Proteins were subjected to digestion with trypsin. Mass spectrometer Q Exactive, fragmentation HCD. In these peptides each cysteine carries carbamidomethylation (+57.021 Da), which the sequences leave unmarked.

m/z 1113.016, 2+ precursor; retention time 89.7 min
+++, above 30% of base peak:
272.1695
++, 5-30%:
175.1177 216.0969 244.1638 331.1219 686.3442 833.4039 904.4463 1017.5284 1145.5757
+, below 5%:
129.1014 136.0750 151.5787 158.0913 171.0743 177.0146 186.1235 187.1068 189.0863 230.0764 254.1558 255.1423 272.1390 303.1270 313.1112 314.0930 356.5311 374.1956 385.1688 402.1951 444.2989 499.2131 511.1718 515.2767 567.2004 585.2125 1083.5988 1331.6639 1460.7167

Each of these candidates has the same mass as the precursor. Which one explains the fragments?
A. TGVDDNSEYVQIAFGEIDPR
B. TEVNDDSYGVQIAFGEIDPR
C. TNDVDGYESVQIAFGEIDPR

C, sequence TNDVDGYESVQIAFGEIDPR.

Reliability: 0.99
Peak labels: 272.1695 y2, 331.1219 b3, 175.1177 y1, 904.4463 y8, 216.0969 b2, 1145.5757 y10, 686.3442 y6, 833.4039 y7, 1017.5284 y9, 1331.6639 y12, 314.0930 b3-NH3, 303.1270 a3, 255.1423 y2-NH3, 136.0750 Y immonium, 313.1112 b3-H2O, 187.1068 internal-SV, 1460.7167 y13, 585.2125 b6-NH3, 158.0913 y1-NH3, 230.0764 internal-ND